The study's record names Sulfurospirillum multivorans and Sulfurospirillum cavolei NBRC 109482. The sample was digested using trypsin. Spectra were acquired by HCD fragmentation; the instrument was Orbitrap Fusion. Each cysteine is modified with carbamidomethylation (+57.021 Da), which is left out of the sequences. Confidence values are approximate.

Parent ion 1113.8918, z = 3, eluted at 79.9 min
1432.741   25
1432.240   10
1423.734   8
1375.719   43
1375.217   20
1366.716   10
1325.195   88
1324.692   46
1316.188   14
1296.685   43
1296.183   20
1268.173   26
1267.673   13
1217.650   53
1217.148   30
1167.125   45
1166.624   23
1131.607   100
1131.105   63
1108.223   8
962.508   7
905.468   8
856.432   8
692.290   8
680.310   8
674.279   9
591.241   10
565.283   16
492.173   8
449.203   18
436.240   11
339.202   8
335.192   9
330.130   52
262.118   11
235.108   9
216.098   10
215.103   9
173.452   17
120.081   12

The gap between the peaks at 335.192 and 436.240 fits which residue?
Delta = 101.048; match: threonine (T) (residue mass 101.048).

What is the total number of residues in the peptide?
Residues: 31.

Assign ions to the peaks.
120.081 immonium F
215.103 b2
216.098 NT internal
262.118 FN internal
330.130 b3
335.192 y3
339.202 PLQ internal
436.240 y4
492.173 DDFN internal
565.283 y5
591.241 b5
674.279 b6-18
680.310 y6
692.290 b6
905.468 y16(2+)
1108.223 prec-17(3+)
1131.105 y20(2+)
1131.607 y20(2+) isotope
1166.624 y21(2+)
1167.125 y21(2+) isotope
1217.148 y22(2+)
1217.650 y22(2+) isotope
1267.673 y23(2+)
1268.173 y23(2+) isotope
1296.183 y24(2+)
1296.685 y24(2+) isotope
1316.188 y25-17(2+)
1366.716 y26-17(2+)
1375.217 y26(2+)
1375.719 y26(2+) isotope
1423.734 y27-17(2+)
1432.240 y27(2+)
1432.741 y27(2+) isotope

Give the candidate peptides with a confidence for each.
VDDFNTGGTTAPLQIVLTGDRFEVLDETSTK
How sure: 98%

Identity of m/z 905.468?
The ion y16(2+) accounts for m/z 905.468: the last 16 residues (VLTGDRFEVLDETSTK), charge 2+.

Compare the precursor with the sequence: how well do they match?
theoretical_mz=1113.8912; error=+0.5 ppm.